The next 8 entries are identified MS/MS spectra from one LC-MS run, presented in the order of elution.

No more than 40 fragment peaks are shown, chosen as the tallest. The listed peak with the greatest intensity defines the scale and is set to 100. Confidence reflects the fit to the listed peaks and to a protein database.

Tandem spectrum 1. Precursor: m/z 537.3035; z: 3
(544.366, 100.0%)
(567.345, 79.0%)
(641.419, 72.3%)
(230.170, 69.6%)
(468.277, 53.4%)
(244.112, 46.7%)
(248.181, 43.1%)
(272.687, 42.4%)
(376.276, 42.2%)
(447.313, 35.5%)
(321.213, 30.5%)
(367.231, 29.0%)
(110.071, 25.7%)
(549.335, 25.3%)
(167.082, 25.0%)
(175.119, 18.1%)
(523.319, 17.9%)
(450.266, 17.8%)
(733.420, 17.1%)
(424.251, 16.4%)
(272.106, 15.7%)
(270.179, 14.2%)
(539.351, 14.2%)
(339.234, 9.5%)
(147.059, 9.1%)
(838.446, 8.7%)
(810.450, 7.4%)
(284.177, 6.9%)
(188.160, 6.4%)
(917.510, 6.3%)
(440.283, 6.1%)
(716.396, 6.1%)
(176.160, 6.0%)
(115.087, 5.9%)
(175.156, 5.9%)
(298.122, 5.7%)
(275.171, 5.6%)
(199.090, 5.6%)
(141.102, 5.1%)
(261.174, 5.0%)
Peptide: [+229.1629]-HTVPC[+71.0371]MPPAK[+229.1629]
Assignment confidence: fairly high
Assigned peaks: 110.071 is imm. H, 230.170 is whole tag, 244.112 is int PC[+71.0371]-CO, 272.106 is int PC[+71.0371], 272.687 is y3^2, 275.171 is b3-H2O^2, 284.177 is b3^2, 321.213 is y4^2, 339.234 is a1, 367.231 is b1, 376.276 is y1, 440.283 is a2, 447.313 is y2, 450.266 is b2-H2O, 468.277 is b2, 539.351 is a3, 544.366 is y3, 549.335 is b3-H2O, 567.345 is b3, 641.419 is y4, 810.450 is a5, 838.446 is b5

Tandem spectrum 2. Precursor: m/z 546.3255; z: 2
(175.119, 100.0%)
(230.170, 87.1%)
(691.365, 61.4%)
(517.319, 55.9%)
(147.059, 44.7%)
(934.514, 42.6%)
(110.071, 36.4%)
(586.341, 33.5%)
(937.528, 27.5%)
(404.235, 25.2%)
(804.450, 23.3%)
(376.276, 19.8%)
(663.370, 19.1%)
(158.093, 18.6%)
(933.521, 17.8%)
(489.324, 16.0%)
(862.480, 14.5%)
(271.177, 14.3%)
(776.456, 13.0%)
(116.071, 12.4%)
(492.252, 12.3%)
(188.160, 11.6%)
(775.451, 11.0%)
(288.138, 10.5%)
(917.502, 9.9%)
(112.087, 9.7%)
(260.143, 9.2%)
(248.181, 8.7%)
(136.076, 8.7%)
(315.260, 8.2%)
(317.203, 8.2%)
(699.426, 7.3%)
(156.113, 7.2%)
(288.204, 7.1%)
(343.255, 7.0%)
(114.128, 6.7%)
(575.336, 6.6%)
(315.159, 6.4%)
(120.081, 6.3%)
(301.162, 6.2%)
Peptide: [+229.1629]-SSIC[+71.0371]LLR
Assignment confidence: fairly high
Assigned peaks: 112.087 is imm. R-NH3, 158.093 is y1-NH3, 175.119 is y1, 230.170 is whole tag, 260.143 is int IC[+71.0371]-CO, 271.177 is y2-NH3, 288.138 is int IC[+71.0371], 288.204 is y2, 317.203 is b1, 404.235 is b2, 489.324 is a3, 517.319 is b3, 575.336 is y4, 663.370 is a4, 691.365 is b4, 775.451 is y6, 776.456 is a5, 804.450 is b5

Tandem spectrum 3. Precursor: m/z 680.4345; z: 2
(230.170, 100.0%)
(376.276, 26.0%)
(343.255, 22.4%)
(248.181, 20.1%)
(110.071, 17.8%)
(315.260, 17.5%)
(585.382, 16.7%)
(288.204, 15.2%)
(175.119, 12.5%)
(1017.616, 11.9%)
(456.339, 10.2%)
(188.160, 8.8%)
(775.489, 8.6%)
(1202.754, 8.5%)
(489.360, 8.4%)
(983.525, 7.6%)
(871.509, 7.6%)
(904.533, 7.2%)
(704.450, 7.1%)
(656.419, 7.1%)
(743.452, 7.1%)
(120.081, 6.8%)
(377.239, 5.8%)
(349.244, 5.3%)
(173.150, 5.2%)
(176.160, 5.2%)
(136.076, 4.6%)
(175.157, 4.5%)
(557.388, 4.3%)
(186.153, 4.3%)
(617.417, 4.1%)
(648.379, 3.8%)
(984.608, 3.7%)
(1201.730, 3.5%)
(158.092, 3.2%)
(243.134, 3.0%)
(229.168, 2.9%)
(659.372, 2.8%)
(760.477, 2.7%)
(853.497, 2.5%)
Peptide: [+229.1629]-ILEASQLK[+229.1629]
Assignment confidence: high
Modifications: a TMT 6/10/11-plex tag on the N-terminus and a TMT 6/10/11-plex tag on K8; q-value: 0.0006
Assigned peaks: 230.170 is whole tag, 243.134 is int LE, 315.260 is a1, 343.255 is b1, 376.276 is y1, 456.339 is b2, 489.360 is y2, 557.388 is a3, 585.382 is b3, 617.417 is y3, 656.419 is b4, 704.450 is y4, 743.452 is b5, 775.489 is y5, 853.497 is b6-H2O, 871.509 is b6, 904.533 is y6, 1017.616 is y7

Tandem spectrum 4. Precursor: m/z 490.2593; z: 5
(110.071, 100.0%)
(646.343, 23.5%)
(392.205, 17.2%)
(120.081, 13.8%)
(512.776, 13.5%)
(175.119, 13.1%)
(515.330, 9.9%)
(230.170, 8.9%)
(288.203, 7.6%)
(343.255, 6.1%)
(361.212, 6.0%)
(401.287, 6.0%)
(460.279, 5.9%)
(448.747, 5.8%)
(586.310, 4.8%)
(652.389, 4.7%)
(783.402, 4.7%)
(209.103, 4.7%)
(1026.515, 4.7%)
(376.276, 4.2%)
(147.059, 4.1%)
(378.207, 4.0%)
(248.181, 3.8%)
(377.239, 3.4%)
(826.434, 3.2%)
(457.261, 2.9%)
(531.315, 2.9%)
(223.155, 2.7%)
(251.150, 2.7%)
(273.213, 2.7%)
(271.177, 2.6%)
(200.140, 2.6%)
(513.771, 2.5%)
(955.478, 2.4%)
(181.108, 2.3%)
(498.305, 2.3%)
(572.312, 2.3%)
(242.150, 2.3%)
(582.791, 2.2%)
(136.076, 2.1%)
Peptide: [+229.1629]-MVADHLQFLHAEC[+71.0371]HNIIR
Assignment confidence: fairly high
Assigned peaks: 110.071 is imm. H, 120.081 is imm. F, 175.119 is y1, 181.108 is int HA-CO, 209.103 is int HA, 223.155 is int HL-CO, 230.170 is whole tag, 242.150 is int LQ, 251.150 is int HL, 271.177 is y2-NH3, 288.203 is y2, 361.212 is b1, 392.205 is b5^2, 401.287 is y3, 448.747 is b6^2, 460.279 is b2, 498.305 is y4-NH3, 512.776 is b7^2, 515.330 is y4, 531.315 is b3, 586.310 is b8^2, 646.343 is b4, 652.389 is y5, 783.402 is b5, 826.434 is y6, 955.478 is y7, 1026.515 is y8

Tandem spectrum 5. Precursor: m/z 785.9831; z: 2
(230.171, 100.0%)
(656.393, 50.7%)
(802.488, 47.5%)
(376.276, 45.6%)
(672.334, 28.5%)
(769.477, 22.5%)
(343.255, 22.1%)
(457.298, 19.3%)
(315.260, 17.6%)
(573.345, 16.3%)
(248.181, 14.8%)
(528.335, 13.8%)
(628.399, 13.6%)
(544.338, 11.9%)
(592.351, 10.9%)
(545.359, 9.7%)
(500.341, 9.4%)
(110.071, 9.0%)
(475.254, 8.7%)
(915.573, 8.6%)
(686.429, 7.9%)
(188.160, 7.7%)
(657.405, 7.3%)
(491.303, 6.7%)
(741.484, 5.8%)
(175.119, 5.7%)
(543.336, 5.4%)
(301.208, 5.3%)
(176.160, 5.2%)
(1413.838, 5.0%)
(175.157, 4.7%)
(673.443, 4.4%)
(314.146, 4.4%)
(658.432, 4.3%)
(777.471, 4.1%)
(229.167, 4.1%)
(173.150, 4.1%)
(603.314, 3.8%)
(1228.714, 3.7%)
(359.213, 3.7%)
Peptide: [+229.1629]-INAQLPLTDK[+229.1629]
Assignment confidence: high
Modifications: a TMT 6/10/11-plex tag on the N-terminus and a TMT 6/10/11-plex tag on K10; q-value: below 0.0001
Assigned peaks: 230.171 is whole tag, 314.146 is int NAQ, 315.260 is a1, 343.255 is b1, 376.276 is y1, 457.298 is b2, 491.303 is y2, 500.341 is a3, 528.335 is b3, 592.351 is y3, 628.399 is a4, 656.393 is b4, 741.484 is a5, 769.477 is b5, 777.471 is parent-NH3^2, 802.488 is y5, 915.573 is y6, 1228.714 is y9

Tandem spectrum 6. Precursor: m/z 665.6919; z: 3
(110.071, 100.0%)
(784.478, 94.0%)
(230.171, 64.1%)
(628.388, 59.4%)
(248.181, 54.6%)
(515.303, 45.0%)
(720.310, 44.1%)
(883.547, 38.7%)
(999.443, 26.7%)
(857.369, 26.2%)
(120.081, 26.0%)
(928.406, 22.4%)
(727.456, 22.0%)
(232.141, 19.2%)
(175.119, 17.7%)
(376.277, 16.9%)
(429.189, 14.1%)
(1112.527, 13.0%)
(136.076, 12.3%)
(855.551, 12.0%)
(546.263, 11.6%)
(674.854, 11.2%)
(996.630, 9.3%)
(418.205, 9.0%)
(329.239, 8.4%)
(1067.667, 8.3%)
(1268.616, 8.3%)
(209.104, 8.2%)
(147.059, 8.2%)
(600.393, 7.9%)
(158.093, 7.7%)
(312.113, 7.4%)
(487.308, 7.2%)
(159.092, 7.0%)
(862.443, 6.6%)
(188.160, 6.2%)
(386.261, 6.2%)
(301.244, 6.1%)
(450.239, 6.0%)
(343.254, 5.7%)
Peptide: [+229.1629]-VGELVGVLAAHC[+71.0371]QGEGR
Assignment confidence: fairly high
Assigned peaks: 110.071 is imm. H, 158.093 is y1-NH3, 175.119 is y1, 209.104 is int AH, 230.171 is whole tag, 232.141 is y2, 301.244 is a1, 312.113 is int HC[+71.0371], 329.239 is b1, 386.261 is b2, 418.205 is y4, 429.189 is y7^2, 487.308 is a3, 515.303 is b3, 546.263 is y5, 600.393 is a4, 628.388 is b4, 720.310 is y6, 727.456 is b5, 784.478 is b6, 855.551 is a7, 857.369 is y7, 883.547 is b7, 928.406 is y8, 996.630 is b8, 999.443 is y9, 1067.667 is b9, 1112.527 is y10, 1268.616 is y12

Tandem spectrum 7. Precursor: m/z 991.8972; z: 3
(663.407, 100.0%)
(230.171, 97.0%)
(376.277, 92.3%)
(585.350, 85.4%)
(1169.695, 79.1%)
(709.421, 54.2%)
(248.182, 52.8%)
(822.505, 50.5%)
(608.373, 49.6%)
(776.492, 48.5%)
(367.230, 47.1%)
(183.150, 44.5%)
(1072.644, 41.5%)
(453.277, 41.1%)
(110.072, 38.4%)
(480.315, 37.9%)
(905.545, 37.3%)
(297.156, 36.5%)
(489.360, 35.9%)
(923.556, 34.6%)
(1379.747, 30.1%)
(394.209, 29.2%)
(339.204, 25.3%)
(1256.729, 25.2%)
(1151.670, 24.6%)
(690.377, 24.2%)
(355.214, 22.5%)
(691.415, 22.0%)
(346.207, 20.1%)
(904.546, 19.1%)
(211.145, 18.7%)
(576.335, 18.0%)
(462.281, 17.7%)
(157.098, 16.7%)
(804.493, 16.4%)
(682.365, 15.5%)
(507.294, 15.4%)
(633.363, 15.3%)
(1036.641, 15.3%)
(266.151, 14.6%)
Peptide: [+229.1629]-HLQTITLDNNPLQSPPAQIC[+71.0371]IK[+229.1629]
Assignment confidence: fairly high
Assigned peaks: 110.072 is imm. H, 183.150 is int PL-CO, 211.145 is int PL, 230.171 is whole tag, 266.151 is int PPA, 297.156 is int PAQ, 339.204 is int PLQ, 346.207 is b4-H2O^2, 355.214 is b4^2, 367.230 is b1, 376.277 is y1, 394.209 is int PPAQ, 453.277 is b6-H2O^2, 462.281 is b6^2, 480.315 is b2, 489.360 is y2, 507.294 is int PPAQI, 576.335 is b8^2, 585.350 is y8^2, 608.373 is b3, 633.363 is b9^2, 663.407 is y3, 690.377 is b10^2, 691.415 is b4-H2O, 709.421 is b4, 776.492 is y4, 804.493 is b5-H2O, 822.505 is b5, 904.546 is y5, 905.545 is b6-H2O, 923.556 is b6, 1036.641 is b7, 1072.644 is y7, 1151.670 is b8, 1169.695 is y8, 1256.729 is y9, 1379.747 is b10

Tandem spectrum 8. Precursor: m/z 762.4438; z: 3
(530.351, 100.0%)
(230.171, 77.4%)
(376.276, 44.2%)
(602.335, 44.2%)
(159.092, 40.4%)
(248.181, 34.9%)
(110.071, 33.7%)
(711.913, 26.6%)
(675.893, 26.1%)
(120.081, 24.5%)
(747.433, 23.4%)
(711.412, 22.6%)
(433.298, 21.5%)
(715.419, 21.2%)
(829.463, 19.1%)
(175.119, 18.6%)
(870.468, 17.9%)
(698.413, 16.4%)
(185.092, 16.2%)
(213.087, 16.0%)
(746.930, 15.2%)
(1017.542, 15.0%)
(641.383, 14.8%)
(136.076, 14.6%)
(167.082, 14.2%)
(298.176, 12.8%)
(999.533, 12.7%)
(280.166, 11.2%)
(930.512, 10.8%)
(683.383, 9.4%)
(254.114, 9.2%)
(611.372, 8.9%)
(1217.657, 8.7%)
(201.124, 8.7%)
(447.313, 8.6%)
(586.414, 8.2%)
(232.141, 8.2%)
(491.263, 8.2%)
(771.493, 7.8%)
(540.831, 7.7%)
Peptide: [+229.1629]-SGLDLNTSLSPSLLQPGK[+229.1629]
Assignment confidence: high
Modifications: a TMT 6/10/11-plex tag on the N-terminus and a TMT 6/10/11-plex tag on K18; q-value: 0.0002
Assigned peaks: 230.171 is whole tag, 280.166 is int LSP-H2O, 298.176 is int LSP, 376.276 is y1, 433.298 is y2, 530.351 is y3, 602.335 is b4, 641.383 is y4-NH3, 715.419 is b5, 771.493 is y5, 829.463 is b6, 930.512 is b7, 999.533 is b8-H2O, 1017.542 is b8, 1217.657 is b10

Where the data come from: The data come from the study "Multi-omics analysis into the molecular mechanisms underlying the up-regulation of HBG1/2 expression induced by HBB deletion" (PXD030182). The sample comes from Homo sapiens. The study asks how homozygous knockout of HBB in the human erythroid progenitor cell line HUDEP2 leads to up-regulation of HBG1/2 (fetal globin). Wild-type and HBB-knockout cells (three biological replicates each) were compared by ATAC-seq, RNA-seq, TMT-labelled proteomics and TiO2-enriched phosphoproteomics. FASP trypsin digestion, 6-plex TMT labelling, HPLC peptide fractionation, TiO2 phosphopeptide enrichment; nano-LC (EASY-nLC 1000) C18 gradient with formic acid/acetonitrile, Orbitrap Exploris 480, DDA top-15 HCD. Conditions of this sample: strain: HUDEP2; material: cells; mixed conditions: wild type and HBB knockout. The peptides result from digestion with trypsin. Fragmentation was carried out by HCD.